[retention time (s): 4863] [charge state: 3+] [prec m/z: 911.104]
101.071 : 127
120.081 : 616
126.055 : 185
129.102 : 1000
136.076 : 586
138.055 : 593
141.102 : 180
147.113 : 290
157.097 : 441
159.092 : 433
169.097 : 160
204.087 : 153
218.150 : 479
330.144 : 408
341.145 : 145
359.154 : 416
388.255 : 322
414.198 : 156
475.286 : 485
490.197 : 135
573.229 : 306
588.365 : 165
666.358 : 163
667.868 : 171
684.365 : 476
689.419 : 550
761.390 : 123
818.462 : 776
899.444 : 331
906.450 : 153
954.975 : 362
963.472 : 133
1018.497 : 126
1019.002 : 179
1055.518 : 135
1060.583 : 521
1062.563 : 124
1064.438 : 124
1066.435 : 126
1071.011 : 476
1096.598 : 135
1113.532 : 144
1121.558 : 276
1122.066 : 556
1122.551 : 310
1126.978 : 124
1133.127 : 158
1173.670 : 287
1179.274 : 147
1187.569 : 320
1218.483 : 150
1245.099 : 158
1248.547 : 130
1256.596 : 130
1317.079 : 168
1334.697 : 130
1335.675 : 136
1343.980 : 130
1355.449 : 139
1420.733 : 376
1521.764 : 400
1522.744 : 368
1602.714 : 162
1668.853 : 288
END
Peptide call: VGSDMTSQQEFTSC[Carbamidomethyl]LKETLSGLAKN
Assignment confidence: high, 90%
Next best: none in contention
Modifications: carbamidomethylation on C14
Chemical formula: C113H187N31O43S2
Intensity explained: 42%
Cleavages seen: 11 of 24
Source protein: Peroxisomal biogenesis factor 19 (PEX19, P40855)
Location: 115-139
Neutral mass: 2730.290 Da
Ions assigned:
129.102 → a(2)
120.081 → immonium F
1122.066 → y(20)^2 iso1
1060.583 → y(10)
1071.011 → y(19)^2
157.097 → b(2)
359.154 → b(4)
1521.764 → y(14)
1420.733 → y(13)
954.975 → y(17)-NH3^2
899.444 → y(16)^2
573.229 → b(6)-H2O
1668.853 → y(15)
1173.670 → y(11)
1121.558 → y(20)^2
1019.002 → y(18)-NH3^2
341.145 → b(4)-H2O
490.197 → b(5)
963.472 → y(17)^2
101.071 → immonium Q
1018.497 → y(18)-H2O^2
761.390 → y(14)^2

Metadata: organism=Homo sapiens. Experimental condition: extract: diGly (K-epsilon-GG) ubiquitin remnant enrichment; method: triplex SILAC (light/medium/heavy), basic reversed-phase fractionation, Q Exactive; silac mix: light lenalidomide 1 uM, medium lenalidomide 0.1 uM, heavy DMSO; fraction: 3. The fragments were produced by HCD.